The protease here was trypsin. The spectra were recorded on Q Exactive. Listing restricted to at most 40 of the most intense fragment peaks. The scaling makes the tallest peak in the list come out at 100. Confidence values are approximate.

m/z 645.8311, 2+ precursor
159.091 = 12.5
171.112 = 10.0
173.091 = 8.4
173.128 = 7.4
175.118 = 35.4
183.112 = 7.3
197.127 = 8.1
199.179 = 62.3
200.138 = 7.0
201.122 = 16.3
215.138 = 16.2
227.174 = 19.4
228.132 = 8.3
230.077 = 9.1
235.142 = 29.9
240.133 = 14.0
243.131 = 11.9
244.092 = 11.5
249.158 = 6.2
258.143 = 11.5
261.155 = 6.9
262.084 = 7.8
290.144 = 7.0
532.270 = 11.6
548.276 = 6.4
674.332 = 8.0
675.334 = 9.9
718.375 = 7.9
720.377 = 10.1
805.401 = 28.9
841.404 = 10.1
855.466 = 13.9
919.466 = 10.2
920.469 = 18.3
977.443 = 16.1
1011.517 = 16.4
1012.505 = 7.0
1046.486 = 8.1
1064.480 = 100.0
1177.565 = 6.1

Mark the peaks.
int LS-CO 173.128
y(1) 175.118
int LS-H2O 183.112
a(2) 199.179
int LS 201.122
int LE-CO 215.138
b(2) 227.174
int LSG-H2O 240.133
int LE 243.131
int LSG 258.143
y(2) 290.144
y(4) 532.270
y(6) 718.375
y(7) 805.401
y(9) 977.443
y(10) 1064.480
y(11) 1177.565

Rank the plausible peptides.
LLSGDSSVLEDR
Conf.: 99%

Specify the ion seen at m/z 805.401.
At m/z 805.401: y(7), corresponding to the last 7 residues (SSVLEDR), charge 1+.

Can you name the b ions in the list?
b2.

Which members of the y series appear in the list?
y1, y2, y4, y6, y7, y9, y10 and y11.

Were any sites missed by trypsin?
None.